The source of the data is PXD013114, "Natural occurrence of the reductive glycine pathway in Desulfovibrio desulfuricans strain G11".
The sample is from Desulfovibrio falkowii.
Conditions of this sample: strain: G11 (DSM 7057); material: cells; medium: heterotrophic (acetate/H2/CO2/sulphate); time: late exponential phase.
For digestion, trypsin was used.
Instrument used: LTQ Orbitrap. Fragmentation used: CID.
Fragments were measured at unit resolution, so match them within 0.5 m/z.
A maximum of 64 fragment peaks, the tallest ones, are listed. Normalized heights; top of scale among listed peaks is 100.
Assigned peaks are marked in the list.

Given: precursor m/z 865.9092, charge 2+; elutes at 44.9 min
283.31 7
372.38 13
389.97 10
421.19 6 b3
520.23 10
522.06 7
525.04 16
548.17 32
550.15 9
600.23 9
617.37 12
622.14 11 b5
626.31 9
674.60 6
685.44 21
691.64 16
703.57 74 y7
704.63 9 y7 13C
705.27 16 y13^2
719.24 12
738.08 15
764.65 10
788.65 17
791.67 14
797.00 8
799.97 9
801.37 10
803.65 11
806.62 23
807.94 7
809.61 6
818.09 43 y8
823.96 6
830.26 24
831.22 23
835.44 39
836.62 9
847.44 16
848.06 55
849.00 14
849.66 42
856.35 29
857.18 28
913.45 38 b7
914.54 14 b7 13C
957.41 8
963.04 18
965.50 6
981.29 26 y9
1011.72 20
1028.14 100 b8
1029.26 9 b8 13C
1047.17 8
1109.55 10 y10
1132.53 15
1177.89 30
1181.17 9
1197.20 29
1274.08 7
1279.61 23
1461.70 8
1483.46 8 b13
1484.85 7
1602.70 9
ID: C(+71.04)FVNSKYDPATGETK (prob. 99%)
PTMs: propionamide on C1
Bond coverage: 7 of 14
Measured neutral mass: 1729.804 Da